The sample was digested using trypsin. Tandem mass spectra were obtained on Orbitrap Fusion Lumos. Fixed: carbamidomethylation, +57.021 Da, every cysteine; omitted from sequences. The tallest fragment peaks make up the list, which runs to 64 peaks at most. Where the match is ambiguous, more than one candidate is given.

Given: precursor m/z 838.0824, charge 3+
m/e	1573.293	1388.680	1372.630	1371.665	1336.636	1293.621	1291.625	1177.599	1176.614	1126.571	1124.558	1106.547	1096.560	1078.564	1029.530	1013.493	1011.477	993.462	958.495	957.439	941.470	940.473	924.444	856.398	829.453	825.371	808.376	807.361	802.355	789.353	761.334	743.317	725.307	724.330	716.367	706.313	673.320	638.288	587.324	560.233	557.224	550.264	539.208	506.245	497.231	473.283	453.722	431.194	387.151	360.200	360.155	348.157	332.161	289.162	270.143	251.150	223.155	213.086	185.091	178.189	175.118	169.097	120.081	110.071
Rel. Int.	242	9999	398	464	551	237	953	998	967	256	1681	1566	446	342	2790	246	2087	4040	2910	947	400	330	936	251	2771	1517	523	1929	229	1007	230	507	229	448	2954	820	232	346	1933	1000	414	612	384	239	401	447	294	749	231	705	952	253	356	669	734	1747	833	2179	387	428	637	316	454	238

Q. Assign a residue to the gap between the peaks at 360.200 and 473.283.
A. The gap is 113.083, which matches leucine or isoleucine (L/I), residue mass 113.084.

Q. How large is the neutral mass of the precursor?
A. In daltons, 2511.225, from (m/z − 1.00728) × 3.

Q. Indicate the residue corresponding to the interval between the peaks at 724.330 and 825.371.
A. The gap is 101.041, which matches threonine (T), residue mass 101.048.

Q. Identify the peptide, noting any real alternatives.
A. HLPSDSSTVSLPDFAEIENLANR (confidence 0.99)

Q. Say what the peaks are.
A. immonium H 110.071, immonium F 120.081, y1+ 175.118, int(PS) 185.091, int(PD) 213.086, a2+ 223.155, b2+ 251.150, y2+ 289.162, int(FAE) 348.157, int(PDF) 360.155, y3+ 360.200, int(PSDS) 387.151, int(PDFA) 431.194, b9-H2O++ 453.722, y4+ 473.283, b10-H2O++ 497.231, b10++ 506.245, b5+ 550.264, int(PDFAE) 560.233, y5+ 587.324, int(PDFAEI) 673.320, b7-H2O+ 706.313, y6+ 716.367, b7+ 724.330, b8-H2O+ 807.361, b8+ 825.371, y7+ 829.453, b9+ 924.444, y8-H2O+ 940.473, y8-NH3+ 941.470, y8+ 958.495, b10-H2O+ 993.462, b10+ 1011.477, y9+ 1029.530, a11+ 1096.560, b11-H2O+ 1106.547, b11+ 1124.558, y10+ 1176.614, y11+ 1291.625, b13+ 1336.636, y12-NH3+ 1371.665, y12+ 1388.680